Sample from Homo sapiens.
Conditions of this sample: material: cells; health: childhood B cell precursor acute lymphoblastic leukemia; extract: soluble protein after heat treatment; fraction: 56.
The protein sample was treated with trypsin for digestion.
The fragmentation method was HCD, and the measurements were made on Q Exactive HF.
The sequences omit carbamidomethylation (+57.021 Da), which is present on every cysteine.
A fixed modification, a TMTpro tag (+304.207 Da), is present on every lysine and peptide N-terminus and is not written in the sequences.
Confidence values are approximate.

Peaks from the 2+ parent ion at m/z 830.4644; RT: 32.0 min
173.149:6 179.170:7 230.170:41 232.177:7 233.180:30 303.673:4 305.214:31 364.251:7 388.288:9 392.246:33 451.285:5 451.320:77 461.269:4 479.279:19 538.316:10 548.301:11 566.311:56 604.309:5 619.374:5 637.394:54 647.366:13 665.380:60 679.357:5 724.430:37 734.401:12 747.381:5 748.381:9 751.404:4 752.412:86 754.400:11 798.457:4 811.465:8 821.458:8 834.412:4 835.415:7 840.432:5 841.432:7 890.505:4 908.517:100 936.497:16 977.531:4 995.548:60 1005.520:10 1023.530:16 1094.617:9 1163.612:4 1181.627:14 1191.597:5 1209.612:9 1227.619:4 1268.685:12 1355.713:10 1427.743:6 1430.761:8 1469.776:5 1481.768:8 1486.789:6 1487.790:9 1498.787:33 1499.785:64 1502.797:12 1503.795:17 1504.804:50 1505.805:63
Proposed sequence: SSSVSPSSWK
Assignment confidence: very high, 99%
Modified residues: only the fixed ones | Molecular formula: C61[13C]14H120N14[15N]4O23 | Theoretical neutral mass: 1658.9125 Da | Backbone bonds with an ion: 9 of 9 | Source protein: Chromosome alignment-maintaining phosphoprotein 1 (CHAMP1, Q96JM3) | Location: 372-381 | Organism: Homo sapiens
Peak identities: 908.517 [y5], 752.412 [b5], 451.320 [y1], 665.380 [b4], 995.548 [y6], 566.311 [b3], 637.394 [y2], 724.430 [y3], 392.246 [b1], 305.214 [intact tag], 479.279 [b2], 1023.530 [b8], 936.497 [b7], 647.366 [b4-H2O], 734.401 [b5-H2O], 1268.685 [y9], 548.301 [b3-H2O], 538.316 [a3], 1005.520 [b8-H2O], 1209.612 [b9], 1094.617 [y7], 821.458 [parent-H2O^2+], 811.465 [y4], 364.251 [a1], 451.285 [a2], 1191.597 [b9-H2O], 890.505 [y5-H2O], 977.531 [y6-H2O], 461.269 [b2-H2O]